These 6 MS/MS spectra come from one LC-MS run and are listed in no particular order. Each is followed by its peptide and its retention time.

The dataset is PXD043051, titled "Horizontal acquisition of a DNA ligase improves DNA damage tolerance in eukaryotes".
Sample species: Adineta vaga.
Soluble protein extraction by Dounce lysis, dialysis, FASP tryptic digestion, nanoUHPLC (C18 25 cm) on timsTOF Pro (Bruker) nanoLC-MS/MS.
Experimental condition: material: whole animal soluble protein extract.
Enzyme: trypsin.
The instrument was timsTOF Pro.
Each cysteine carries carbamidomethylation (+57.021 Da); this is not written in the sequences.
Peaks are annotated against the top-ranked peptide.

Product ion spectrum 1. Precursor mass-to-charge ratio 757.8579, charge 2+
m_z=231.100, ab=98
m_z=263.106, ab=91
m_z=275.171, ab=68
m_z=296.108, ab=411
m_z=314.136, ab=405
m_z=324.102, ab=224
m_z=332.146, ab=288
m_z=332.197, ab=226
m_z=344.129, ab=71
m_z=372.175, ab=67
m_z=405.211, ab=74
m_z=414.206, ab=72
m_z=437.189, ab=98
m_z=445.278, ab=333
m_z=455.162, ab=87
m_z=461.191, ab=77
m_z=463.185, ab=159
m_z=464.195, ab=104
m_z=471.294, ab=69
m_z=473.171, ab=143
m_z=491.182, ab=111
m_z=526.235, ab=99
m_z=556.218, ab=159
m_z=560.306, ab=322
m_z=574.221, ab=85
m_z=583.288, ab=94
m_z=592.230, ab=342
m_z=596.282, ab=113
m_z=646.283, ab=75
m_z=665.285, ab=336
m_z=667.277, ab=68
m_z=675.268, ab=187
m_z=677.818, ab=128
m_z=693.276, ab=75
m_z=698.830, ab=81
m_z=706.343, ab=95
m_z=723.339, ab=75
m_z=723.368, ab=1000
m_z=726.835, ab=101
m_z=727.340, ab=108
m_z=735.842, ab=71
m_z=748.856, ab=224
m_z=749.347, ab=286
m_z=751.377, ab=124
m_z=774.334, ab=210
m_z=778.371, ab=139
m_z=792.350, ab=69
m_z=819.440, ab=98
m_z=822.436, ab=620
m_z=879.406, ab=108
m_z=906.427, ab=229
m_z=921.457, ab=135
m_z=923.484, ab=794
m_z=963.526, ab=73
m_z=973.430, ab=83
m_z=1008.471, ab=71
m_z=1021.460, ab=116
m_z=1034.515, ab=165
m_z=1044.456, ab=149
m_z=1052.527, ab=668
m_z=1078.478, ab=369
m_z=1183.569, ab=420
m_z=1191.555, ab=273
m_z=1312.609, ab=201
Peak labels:
* 275.171 = y2
* 332.197 = y3
* 445.278 = y4
* 560.306 = y5
* 723.368 = y6
* 822.436 = y7
* 923.484 = y8
* 1052.527 = y9
* 1183.569 = y10
* 1312.609 = y11
* 332.146 = b3
* 463.185 = b4
* 592.230 = b5
* 693.276 = b6
* 792.350 = b7
* 706.343 = y6-NH3
* 1034.515 = y9-H2O
* 583.288 = y10-H2O++
* 314.136 = b3-H2O
* 574.221 = b5-H2O
* 675.268 = b6-H2O
* 774.334 = b7-H2O
* 665.285 = a6
* 748.856 = prec-H2O++
* 749.347 = prec-NH3++
* 231.100 = TE internal
* 491.182 = TEME internal
Shortlist: {"TTEMETVYDLGQK": "near certain"}
RT (min): 47.3

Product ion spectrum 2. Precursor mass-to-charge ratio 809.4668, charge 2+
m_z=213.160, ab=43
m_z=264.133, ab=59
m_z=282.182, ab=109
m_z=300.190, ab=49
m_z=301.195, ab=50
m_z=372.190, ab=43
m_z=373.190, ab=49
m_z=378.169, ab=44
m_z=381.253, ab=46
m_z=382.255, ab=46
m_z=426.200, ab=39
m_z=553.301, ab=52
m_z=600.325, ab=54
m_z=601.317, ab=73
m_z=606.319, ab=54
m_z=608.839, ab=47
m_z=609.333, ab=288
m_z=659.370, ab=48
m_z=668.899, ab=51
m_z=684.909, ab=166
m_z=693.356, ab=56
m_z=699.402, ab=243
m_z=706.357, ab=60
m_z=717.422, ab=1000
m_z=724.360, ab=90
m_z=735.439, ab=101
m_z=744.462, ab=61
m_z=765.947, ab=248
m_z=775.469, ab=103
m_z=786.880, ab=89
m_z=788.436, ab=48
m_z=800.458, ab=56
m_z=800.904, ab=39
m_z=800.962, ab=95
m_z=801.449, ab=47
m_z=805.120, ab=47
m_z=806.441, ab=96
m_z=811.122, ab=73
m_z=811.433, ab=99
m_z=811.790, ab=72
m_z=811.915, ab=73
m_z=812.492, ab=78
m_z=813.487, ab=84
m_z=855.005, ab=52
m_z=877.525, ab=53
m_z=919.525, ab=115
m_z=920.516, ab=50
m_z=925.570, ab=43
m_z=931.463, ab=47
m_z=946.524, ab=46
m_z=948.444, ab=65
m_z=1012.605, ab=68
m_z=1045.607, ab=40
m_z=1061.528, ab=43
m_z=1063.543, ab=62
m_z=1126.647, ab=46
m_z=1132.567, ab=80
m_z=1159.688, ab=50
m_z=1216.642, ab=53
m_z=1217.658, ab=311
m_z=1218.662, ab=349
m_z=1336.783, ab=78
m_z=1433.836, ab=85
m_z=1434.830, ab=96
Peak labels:
* 699.402 = y6
* 812.492 = y7
* 925.570 = y8
* 1012.605 = y9
* 1126.647 = y10
* 1336.783 = y12
* 668.899 = y12++
* 1433.836 = y13
* 717.422 = y13++
* 765.947 = y14++
* 606.319 = b6
* 693.356 = b7
* 806.441 = b8
* 919.525 = b9
* 264.133 = b3-H2O
* 788.436 = b8-H2O
* 800.458 = prec-H2O++
* 213.160 = VI internal
* 553.301 = PNVIE internal
* 800.962 = prec-H2O++ iso1
* 1434.830 = y13 iso1
Shortlist: {"SPPPINSILPNVIEK": "near certain"}
RT (min): 74.9

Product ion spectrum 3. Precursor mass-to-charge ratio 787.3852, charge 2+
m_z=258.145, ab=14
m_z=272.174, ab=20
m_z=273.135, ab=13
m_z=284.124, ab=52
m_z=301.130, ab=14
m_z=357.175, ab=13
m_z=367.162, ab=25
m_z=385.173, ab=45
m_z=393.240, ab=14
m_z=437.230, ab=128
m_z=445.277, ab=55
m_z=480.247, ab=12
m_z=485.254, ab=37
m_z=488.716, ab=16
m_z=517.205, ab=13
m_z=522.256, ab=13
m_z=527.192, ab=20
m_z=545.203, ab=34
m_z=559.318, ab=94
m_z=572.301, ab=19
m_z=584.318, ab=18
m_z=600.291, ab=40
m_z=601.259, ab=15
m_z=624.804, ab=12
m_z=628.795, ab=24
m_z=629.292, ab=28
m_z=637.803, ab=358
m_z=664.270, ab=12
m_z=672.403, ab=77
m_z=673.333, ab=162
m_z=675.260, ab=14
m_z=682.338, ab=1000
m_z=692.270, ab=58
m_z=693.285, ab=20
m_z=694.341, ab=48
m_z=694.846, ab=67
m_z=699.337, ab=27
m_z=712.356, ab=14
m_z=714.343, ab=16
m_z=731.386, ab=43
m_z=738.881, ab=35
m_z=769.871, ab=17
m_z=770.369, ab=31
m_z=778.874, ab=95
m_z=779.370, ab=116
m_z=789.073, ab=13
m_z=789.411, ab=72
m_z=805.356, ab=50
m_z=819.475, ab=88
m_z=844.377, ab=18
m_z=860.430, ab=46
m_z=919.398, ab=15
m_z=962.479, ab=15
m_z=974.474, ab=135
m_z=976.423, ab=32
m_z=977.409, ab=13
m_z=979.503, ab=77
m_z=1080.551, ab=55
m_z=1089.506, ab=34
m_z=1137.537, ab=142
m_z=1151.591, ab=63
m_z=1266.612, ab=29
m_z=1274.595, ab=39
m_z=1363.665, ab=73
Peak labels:
* 485.254 = y3
* 584.318 = y4
* 731.386 = y5
* 860.430 = y6
* 974.474 = y7
* 1137.537 = y8
* 1274.595 = y9
* 637.803 = y9++
* 694.341 = y10++
* 437.230 = b3
* 600.291 = b4
* 714.343 = b5
* 1089.506 = b8
* 628.795 = y9-H2O++
* 629.292 = y9-NH3++
* 272.174 = a2
* 572.301 = a4
* 778.874 = prec-NH3++
* 694.846 = y10++ iso1
* 779.370 = prec-NH3++ iso1
Shortlist: {"WLHYNEFVFYR": "near certain"}
RT (min): 66.7

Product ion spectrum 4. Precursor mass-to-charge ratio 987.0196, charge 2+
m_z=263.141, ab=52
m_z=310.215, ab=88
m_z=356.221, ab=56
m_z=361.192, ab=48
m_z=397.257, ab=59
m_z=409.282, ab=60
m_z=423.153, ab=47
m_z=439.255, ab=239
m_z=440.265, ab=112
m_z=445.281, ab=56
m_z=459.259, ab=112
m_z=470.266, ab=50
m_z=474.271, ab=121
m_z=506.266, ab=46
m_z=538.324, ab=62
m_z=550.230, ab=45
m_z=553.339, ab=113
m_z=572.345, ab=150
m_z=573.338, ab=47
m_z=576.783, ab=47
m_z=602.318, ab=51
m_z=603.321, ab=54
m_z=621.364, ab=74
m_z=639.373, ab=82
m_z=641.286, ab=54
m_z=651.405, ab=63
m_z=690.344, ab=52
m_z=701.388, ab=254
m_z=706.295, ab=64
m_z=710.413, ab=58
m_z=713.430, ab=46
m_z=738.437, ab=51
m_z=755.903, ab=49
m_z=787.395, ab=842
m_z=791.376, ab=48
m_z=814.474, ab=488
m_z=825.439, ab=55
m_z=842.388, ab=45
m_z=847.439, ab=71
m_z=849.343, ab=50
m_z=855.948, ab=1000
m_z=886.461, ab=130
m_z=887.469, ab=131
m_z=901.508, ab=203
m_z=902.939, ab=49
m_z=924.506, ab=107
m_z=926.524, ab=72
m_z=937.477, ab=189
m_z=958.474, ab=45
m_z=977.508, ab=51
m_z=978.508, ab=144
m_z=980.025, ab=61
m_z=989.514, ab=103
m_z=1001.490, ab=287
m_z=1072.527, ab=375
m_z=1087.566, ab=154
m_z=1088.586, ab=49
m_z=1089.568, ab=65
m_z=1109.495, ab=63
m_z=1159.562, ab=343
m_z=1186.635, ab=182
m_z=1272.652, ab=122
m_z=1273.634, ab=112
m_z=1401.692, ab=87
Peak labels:
* 474.271 = y4
* 690.344 = y6
* 787.395 = y7
* 886.461 = y8
* 1001.490 = y9
* 1072.527 = y10
* 1159.562 = y11
* 1272.652 = y12
* 1401.692 = y13
* 855.948 = y16++
* 937.477 = y17++
* 263.141 = b2
* 459.259 = b4
* 572.345 = b5
* 701.388 = b6
* 814.474 = b7
* 901.508 = b8
* 1087.566 = b10
* 1186.635 = b11
* 847.439 = y16-NH3++
* 978.508 = prec-NH3++
* 310.215 = PVL internal
* 356.221 = LEL internal
* 439.255 = PVLE internal
* 639.373 = PVLELS internal
* 641.286 = PSEQAQ internal
* 887.469 = y8 iso1
Shortlist: {"VYPVLELSADVPSEQAQK": "near certain"}
RT (min): 68.6

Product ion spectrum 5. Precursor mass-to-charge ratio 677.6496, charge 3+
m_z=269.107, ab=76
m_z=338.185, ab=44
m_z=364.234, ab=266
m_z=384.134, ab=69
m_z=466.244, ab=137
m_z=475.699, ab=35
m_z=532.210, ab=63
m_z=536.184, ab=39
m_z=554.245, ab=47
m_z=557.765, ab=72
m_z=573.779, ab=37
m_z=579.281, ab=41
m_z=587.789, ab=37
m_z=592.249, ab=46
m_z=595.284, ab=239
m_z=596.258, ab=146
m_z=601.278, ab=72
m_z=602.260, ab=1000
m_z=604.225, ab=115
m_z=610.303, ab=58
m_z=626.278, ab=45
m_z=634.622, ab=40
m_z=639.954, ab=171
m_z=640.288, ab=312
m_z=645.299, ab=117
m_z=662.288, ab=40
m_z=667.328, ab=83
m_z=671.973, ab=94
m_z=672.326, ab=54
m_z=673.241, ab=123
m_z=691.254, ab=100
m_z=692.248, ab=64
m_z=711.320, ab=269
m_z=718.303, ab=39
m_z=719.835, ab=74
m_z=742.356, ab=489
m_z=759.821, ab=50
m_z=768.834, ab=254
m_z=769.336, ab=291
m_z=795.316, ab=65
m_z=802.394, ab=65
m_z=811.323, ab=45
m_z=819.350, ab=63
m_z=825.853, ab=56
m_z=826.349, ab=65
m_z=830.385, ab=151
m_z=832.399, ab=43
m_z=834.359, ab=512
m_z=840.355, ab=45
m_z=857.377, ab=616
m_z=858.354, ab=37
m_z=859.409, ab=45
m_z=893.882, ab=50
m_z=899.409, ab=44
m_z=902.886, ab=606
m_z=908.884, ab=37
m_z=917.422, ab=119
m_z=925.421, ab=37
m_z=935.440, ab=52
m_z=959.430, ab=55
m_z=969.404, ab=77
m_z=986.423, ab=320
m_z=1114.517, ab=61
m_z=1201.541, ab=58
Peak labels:
* 338.185 = y2
* 466.244 = y3
* 595.284 = y4
* 742.356 = y5
* 857.377 = y6
* 986.423 = y7
* 1114.517 = y8
* 557.765 = y8++
* 1201.541 = y9
* 601.278 = y9++
* 711.320 = y11++
* 768.834 = y12++
* 834.359 = y13++
* 902.886 = y14++
* 602.260 = y14+++
* 959.430 = y15++
* 639.954 = y15+++
* 364.234 = b3
* 610.303 = b5
* 667.328 = b6
* 830.385 = b7
* 917.422 = b8
* 587.789 = b10++
* 645.299 = b11++
* 840.355 = y6-NH3
* 969.404 = y7-NH3
* 759.821 = y12-H2O++
* 825.853 = y13-NH3++
* 893.882 = y14-H2O++
* 899.409 = b8-H2O
* 802.394 = a7
* 671.973 = prec-NH3+++
* 269.107 = HM internal
* 384.134 = HMD internal
* 640.288 = y15+++ iso1
* 769.336 = y12++ iso1
* 826.349 = y13-NH3++ iso1
Shortlist: {"IIHMDGYSKEDFEQYR": "near certain"}
RT (min): 42.3

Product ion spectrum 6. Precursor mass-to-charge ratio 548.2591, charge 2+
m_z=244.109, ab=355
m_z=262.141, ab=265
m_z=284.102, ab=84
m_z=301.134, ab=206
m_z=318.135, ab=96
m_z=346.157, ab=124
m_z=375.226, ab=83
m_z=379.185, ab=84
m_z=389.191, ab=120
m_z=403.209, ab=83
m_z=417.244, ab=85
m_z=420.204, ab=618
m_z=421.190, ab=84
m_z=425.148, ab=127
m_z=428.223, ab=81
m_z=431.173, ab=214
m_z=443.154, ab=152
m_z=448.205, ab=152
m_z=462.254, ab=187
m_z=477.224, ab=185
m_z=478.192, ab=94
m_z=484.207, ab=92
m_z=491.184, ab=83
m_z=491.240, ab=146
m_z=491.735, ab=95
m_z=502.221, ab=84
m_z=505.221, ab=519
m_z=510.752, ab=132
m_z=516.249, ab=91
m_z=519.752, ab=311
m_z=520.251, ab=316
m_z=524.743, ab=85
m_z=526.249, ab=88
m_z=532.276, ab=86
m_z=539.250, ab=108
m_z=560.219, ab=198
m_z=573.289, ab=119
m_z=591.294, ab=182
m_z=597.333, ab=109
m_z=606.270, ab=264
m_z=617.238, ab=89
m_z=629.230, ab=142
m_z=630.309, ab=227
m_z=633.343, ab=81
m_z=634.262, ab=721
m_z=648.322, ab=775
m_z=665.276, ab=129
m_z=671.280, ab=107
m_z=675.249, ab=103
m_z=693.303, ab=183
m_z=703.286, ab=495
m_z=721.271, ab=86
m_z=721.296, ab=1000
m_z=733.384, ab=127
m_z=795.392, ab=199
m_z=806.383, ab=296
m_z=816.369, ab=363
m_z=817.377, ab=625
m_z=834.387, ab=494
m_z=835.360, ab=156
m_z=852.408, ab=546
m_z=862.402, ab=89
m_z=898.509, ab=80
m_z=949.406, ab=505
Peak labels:
* 262.141 = y2
* 375.226 = y3
* 591.294 = y5
* 389.191 = y6++
* 491.240 = y8++
* 519.752 = y9++
* 505.221 = b5
* 606.270 = b6
* 721.296 = b7
* 834.387 = b8
* 949.406 = b9
* 573.289 = y5-H2O
* 817.377 = y7-NH3
* 510.752 = y9-H2O++
* 244.109 = b3-H2O
* 301.134 = b4-H2O
* 703.286 = b7-H2O
* 816.369 = b8-H2O
* 477.224 = a5
* 693.303 = a7
* 806.383 = a8
* 539.250 = prec-H2O++
* 516.249 = WTDI internal
* 520.251 = y9++ iso1
Shortlist: {"GGFGWTDIDK": "near certain"}
RT (min): 45.8